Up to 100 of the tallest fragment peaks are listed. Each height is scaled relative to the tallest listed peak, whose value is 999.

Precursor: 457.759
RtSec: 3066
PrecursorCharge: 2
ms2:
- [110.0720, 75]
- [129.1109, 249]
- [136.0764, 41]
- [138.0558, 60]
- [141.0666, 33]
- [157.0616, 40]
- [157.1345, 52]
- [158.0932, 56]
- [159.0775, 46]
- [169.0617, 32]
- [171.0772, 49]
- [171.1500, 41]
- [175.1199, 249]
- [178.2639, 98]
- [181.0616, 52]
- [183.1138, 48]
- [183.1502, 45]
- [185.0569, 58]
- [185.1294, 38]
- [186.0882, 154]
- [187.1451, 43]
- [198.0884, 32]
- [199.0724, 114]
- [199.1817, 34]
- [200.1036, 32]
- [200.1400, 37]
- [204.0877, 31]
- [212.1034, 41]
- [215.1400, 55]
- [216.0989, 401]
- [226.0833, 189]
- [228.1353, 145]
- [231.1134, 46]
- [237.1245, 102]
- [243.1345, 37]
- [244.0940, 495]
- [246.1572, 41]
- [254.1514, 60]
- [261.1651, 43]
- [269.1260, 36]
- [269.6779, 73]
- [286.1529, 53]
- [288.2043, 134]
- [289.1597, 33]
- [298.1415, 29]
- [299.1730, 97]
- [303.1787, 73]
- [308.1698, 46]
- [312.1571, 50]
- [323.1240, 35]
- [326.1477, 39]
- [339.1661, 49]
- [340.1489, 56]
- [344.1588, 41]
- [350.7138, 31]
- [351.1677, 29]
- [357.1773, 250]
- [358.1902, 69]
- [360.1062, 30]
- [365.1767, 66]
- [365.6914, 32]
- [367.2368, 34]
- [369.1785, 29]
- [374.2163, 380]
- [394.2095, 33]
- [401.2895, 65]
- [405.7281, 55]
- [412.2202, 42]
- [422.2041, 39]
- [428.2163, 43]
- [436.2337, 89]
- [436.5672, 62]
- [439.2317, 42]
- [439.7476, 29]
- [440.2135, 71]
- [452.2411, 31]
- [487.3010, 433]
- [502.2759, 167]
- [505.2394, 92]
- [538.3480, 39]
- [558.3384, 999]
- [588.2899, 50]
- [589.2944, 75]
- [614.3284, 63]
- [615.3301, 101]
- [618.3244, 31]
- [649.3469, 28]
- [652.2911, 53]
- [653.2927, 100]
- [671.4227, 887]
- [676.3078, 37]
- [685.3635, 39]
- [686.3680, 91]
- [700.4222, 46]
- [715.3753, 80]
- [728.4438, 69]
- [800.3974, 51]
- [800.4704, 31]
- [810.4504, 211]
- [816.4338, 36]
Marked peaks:
| m/z | ion |
|---|---|
| 558.3384 | y5 |
| 671.4227 | y6 |
| 244.0940 | b2 |
| 487.3010 | y4 |
| 216.0989 | a2 |
| 374.2163 | y3 |
| 357.1773 | b3 |
| 175.1199 | y1 |
| 226.0833 | b2-H2O |
| 303.1787 | y2 |
| 340.1489 | b3-NH3 |
| 158.0932 | y1-NH3 |
| 215.1400 | internal EL-CO |
| 286.1529 | y2-NH3 |
| 157.1345 | internal LA-CO |
| 339.1661 | b3-H2O |
| 428.2163 | b4 |
| 185.1294 | internal LA |
| 243.1345 | internal EL |
| 200.1036 | internal AQ |
| 800.4704 | y7 |
Top hit: NELAIAQR - near certain
PTMs: none; Chemical formula: C38H67N13O13; Share of listed intensity explained: 50%; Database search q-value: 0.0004; From protein: Chaperone protein ClpB (clpB, Q2K3T4); Protein's organism: Rhizobium etli; Measured neutral mass: 913.503 Da

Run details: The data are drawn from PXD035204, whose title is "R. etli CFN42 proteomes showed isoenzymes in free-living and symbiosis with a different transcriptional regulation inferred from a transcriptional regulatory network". The sample comes from Rhizobium etli CFN 42. Conditions of this sample: strain: CFN42; material: bacteroids from root nodules; setting: symbiosis with Phaseolus vulgaris; time: 18 days post-inoculation. Digestion protease: trypsin. Precursors were fragmented using HCD; instrument: LTQ.